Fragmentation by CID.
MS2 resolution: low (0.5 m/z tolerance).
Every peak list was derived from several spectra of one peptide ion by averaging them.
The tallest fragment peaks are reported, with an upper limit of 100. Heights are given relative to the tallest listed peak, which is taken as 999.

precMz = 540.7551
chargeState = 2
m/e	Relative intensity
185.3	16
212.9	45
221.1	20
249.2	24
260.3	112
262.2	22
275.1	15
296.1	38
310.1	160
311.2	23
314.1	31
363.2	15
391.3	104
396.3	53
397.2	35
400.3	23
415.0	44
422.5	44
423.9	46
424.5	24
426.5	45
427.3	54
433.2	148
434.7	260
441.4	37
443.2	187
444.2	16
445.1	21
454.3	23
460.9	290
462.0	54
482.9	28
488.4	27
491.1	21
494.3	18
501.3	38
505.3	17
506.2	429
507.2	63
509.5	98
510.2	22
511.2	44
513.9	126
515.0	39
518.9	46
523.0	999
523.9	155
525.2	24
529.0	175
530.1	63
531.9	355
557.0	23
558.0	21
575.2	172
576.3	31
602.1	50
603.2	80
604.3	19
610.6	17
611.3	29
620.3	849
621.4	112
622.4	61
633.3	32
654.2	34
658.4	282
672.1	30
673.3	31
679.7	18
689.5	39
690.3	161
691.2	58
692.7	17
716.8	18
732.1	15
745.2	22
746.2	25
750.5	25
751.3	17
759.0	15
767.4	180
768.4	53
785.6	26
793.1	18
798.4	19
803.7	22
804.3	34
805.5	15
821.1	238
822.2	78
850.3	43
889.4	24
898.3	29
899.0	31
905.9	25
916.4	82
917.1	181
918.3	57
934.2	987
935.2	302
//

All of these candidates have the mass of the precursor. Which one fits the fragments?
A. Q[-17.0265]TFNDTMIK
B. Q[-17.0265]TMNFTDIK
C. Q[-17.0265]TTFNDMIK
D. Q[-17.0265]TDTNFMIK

Answer: C

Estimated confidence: firm
Annotated peaks: 260.3 is y2 | 296.1 is b3-H2O | 314.1 is b3 | 391.3 is y3 | 433.2 is a4 | 434.7 is y7^2 | 443.2 is b4-H2O | 506.2 is y4 | 507.2 is y4 isotope | 531.9 is p-H2O^2 | 575.2 is b5 | 576.3 is b5 isotope | 620.3 is y5 | 621.4 is y5 isotope | 673.3 is b6-NH3 | 690.3 is b6 | 691.2 is b6 isotope | 767.4 is y6 | 768.4 is y6 isotope | 804.3 is b7-NH3 | 821.1 is b7 | 822.2 is b7 isotope | 916.4 is b8-H2O | 934.2 is b8 | 935.2 is b8 isotope